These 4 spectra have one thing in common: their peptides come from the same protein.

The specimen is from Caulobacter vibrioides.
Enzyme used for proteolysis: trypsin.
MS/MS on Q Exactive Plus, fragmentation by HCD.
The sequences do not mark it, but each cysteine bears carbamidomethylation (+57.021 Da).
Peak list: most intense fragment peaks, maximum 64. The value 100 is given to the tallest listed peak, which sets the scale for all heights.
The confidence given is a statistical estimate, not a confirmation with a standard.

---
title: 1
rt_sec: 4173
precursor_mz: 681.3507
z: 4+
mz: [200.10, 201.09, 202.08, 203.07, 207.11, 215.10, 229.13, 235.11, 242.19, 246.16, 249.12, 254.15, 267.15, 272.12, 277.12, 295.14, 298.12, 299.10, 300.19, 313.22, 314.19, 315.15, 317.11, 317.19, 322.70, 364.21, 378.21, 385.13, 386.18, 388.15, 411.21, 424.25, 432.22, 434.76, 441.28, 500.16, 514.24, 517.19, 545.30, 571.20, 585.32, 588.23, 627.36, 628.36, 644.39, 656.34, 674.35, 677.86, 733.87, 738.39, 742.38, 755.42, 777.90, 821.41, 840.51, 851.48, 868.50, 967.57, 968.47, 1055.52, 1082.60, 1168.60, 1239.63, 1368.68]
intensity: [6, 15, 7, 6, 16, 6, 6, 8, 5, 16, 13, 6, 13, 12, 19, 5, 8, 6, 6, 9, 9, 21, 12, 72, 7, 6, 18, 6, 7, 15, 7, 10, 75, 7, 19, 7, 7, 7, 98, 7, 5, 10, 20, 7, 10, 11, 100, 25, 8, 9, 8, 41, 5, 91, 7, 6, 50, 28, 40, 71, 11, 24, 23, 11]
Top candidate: KIAQWQLVDSNAEALSFFELDAAR
Probability correct: 0.99
Alternatives: none close
Fragment ions: 200.10: int(AQ), 201.09: int(AE), 202.08: int(SN), 203.07: int(DS), 207.11: int(SF-CO), 215.10: int(VD), 229.13: y2-NH3+, 235.11: int(SF), 242.19: b2+, 246.16: y2+, 249.12: int(FE-CO), 267.15: int(FF-CO), 272.12: int(AEA), 277.12: int(FE), 295.14: int(FF), 299.10: int(DSN-H2O), 313.22: b3+, 314.19: b5++, 315.15: int(QW), 317.11: int(DSN), 317.19: y3+, 378.21: b6++, 388.15: int(DSNA), 411.21: y7++, 424.25: b4-NH3+, 432.22: y4+, 434.76: b7++, 441.28: b4+, 514.24: int(AQWQ), 545.30: y5+, 585.32: b10++, 627.36: b5+, 656.34: y6-H2O+, 674.35: y6+, 677.86: b12++, 733.87: b13-NH3++, 738.39: b6-NH3+, 742.38: b13++, 755.42: b6+, 777.90: b14++, 821.41: y7+, 840.51: a7+, 851.48: b7-NH3+, 868.50: b7+, 967.57: b8+, 1055.52: y9+, 1082.60: b9+, 1168.60: y10+, 1239.63: y11+, 1368.68: y12+

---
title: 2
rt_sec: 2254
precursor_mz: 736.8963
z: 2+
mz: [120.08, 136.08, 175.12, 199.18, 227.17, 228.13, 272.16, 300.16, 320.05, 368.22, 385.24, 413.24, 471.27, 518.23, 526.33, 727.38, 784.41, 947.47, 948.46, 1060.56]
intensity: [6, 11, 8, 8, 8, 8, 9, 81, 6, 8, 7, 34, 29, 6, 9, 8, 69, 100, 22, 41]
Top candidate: ADILLYGQQGPAAR
Probability correct: 0.99
Alternatives: none close
Fragment ions: 136.08: imm(Y), 175.12: y1+, 199.18: int(IL-CO), 227.17: int(IL), 272.16: a3+, 300.16: b3+, 385.24: a4+, 413.24: b4+, 471.27: y5+, 526.33: b5+, 727.38: y7+, 784.41: y8+, 947.47: y9+, 1060.56: y10+

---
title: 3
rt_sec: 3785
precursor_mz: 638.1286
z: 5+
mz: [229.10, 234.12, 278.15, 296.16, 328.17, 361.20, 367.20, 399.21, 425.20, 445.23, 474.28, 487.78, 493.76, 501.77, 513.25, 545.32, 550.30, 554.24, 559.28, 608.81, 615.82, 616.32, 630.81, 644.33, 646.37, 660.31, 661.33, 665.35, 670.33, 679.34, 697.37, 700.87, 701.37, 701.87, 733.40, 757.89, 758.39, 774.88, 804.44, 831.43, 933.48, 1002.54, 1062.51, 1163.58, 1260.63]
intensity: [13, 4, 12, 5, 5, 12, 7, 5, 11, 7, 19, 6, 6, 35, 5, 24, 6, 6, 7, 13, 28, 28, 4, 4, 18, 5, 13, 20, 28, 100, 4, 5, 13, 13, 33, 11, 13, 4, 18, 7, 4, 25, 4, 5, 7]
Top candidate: RKGM(+15.99)DTLALPMVANFPAPPTEEASTAIWR
Probability correct: 0.99
Alternatives: none close
Fragment ions: 229.10: int(PM), 278.15: int(PPT-H2O), 296.16: int(PPT), 328.17: int(PMV), 361.20: y2+, 367.20: y6++, 399.21: int(PMVA), 425.20: int(PPTE), 445.23: b8++, 474.28: y3+, 501.77: b9++, 513.25: int(PMVAN), 545.32: y4+, 550.30: b10++, 554.24: int(PPTEE), 615.82: b11++, 616.32: b11++ iso1, 630.81: y11++, 646.37: y5+, 665.35: b12++, 670.33: y12-H2O++, 679.34: y12++, 700.87: b13++, 733.40: y6+, 757.89: b14++, 758.39: b14++ iso1, 804.44: y7+, 831.43: b15++, 933.48: y8+, 1002.54: b9+, 1062.51: y9+, 1163.58: y10+, 1260.63: y11+

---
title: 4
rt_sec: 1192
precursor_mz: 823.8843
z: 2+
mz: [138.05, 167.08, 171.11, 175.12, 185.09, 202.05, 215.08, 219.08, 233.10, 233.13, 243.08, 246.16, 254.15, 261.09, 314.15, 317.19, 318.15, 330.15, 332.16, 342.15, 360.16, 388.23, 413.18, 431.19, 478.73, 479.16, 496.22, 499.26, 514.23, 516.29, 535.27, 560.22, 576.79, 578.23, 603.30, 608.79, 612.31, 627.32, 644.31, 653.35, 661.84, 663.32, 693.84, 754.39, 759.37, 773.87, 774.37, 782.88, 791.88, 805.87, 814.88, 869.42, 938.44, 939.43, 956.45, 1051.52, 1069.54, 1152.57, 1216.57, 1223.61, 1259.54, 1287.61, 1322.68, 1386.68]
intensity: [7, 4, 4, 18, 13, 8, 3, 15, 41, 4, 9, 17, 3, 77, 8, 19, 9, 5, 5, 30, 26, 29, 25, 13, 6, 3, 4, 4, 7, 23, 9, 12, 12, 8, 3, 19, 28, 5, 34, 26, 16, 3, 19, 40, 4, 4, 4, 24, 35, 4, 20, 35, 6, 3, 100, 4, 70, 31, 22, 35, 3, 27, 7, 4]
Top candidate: EMVAM(+15.99)LSDTHQAAAR
Probability correct: 0.99
Alternatives: none close
Fragment ions: 171.11: int(VA), 175.12: y1+, 219.08: int(AM(+15.99)), 233.10: a2+, 243.08: b2-H2O+, 246.16: y2+, 261.09: b2+, 317.19: y3+, 318.15: int(VAM(+15.99)), 332.16: a3+, 342.15: b3-H2O+, 360.16: b3+, 388.23: y4+, 413.18: b4-H2O+, 431.19: b4+, 478.73: y9++, 499.26: y5-NH3+, 514.23: b5-CH4SO+, 516.29: y5+, 535.27: y10++, 560.22: b5-H2O+, 576.79: y11-CH4SO++, 578.23: b5+, 608.79: y11++, 612.31: y12-CH4SO++, 627.32: b6-CH4SO+, 644.31: y12++, 653.35: y6+, 661.84: y13-CH4SO++, 693.84: y13++, 754.39: y7+, 759.37: y14++, 791.88: parent-CH4SO++, 814.88: parent-H2O++, 869.42: y8+, 938.44: y9-H2O+, 939.43: y9-NH3+, 956.45: y9+, 1051.52: y10-H2O+, 1069.54: y10+, 1152.57: y11-CH4SO+, 1216.57: y11+, 1223.61: y12-CH4SO+, 1259.54: b11+, 1287.61: y12+, 1322.68: y13-CH4SO+, 1386.68: y13+

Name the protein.
Soluble lytic murein transglycosylase SdpA (sdpA, A0A0H3C7P1).

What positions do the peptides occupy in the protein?
KIAQWQLVDSNAEALSFFELDAAR (88-111), ADILLYGQQGPAAR (210-223), EMVAMLSDTHQAAAR (224-238), RKGMDTLALPMVANFPAPPTEEASTAIWR (277-305).

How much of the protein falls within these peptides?
82/699 residues (12%).